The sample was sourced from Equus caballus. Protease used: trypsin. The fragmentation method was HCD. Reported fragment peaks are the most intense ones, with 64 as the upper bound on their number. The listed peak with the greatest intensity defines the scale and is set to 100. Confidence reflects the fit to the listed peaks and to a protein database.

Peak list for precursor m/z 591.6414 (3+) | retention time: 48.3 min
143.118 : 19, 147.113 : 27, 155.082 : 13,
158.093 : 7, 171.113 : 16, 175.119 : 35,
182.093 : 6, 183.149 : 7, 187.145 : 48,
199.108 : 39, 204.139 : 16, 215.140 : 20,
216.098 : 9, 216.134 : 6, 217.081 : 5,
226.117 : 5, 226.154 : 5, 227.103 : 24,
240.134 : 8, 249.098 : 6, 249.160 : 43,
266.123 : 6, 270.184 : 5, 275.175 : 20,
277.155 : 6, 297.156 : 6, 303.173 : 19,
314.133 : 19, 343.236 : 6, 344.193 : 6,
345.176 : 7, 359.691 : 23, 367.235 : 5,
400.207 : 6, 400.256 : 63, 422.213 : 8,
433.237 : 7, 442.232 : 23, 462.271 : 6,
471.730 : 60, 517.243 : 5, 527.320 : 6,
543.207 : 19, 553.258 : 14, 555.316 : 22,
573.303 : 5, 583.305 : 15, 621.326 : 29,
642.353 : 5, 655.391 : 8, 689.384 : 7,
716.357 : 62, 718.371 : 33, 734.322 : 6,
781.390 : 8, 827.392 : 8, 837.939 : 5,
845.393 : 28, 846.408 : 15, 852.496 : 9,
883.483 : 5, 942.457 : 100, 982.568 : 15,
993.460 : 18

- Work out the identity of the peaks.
  y9 (942.457), y4 (400.256), y7 (716.357), y9(2+) (471.730), a2 (249.160), internal-EP-28 (199.108), b6 (718.371), b5 (621.326), y8 (845.393), y1 (147.113), internal-EP (227.103), internal-KSEP (442.232), b6(2+) (359.691), internal-PESND (543.207), internal-SEP (314.133), internal-GP (155.082), y8-18 (827.392), internal-KSE (345.176), y3 (343.236), b2 (277.155), internal-KS (216.134), internal-SE (217.081)

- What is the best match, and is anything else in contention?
  YLKSEPIPESNDGPVK (confident, 99%)

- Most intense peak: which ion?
  At m/z 942.457: y9, corresponding to the last 9 residues (PESNDGPVK), charge 1+.

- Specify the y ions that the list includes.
  y1, y3, y4, y7, y8 and y9.

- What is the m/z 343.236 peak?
  Ion: y3. m/z: 343.236. Corresponds to the last 3 residues (PVK), charge 1+.